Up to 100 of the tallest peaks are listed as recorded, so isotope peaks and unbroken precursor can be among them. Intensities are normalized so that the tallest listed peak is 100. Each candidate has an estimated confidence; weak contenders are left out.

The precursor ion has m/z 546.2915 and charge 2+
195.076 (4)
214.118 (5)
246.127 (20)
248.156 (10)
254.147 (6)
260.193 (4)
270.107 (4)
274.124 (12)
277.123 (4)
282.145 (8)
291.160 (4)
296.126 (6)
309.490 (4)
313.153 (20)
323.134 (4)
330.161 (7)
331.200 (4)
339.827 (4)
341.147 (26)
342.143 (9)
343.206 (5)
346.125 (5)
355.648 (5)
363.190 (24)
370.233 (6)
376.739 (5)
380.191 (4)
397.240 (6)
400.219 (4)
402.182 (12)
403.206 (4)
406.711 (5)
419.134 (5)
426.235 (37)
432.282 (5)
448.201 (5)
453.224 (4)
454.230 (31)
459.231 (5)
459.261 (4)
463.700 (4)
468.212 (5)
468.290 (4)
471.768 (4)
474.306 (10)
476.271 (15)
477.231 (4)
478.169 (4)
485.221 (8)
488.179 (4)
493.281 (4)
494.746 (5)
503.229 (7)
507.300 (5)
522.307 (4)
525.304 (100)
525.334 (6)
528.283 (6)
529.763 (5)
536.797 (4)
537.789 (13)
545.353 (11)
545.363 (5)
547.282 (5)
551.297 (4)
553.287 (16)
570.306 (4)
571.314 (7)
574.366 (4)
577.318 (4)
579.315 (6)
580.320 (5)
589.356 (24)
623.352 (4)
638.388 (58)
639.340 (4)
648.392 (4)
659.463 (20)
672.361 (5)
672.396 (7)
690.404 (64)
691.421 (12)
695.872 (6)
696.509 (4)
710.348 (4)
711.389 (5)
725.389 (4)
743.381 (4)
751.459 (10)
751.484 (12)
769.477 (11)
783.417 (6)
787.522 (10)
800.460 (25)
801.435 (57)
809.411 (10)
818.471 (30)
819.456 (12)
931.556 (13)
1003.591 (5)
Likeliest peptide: C(+57.02)LQTLLDTK - 0.99
Modified residues: carbamidomethylation on C1; Formula: C46H82N12O16S; Explained intensity: 32%; Cleavages seen: 7 of 8; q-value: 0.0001; Protein match: Stalled ribosome sensor GCN1 (GCN1, Q92616); Taxon: Homo sapiens; Observed mass: 1090.568 Da
Assignments: 246.127 a2, 248.156 y2, 274.124 b2, 363.190 y3, 402.182 b3, 476.271 y4, 485.221 b4-18, 503.229 b4, 537.789 precursor-17^2, 589.356 y5, 672.396 y6-18, 690.404 y6, 711.389 b6-18, 800.460 y7-18, 801.435 y7-17, 818.471 y7, 931.556 y8

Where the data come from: The origin of the sample is Homo sapiens. Recorded for this sample: strain: FreeStyle 293-F; material: cells; treatment: vehicle (DMSO); time: 10 min. Proteins were digested with trypsin.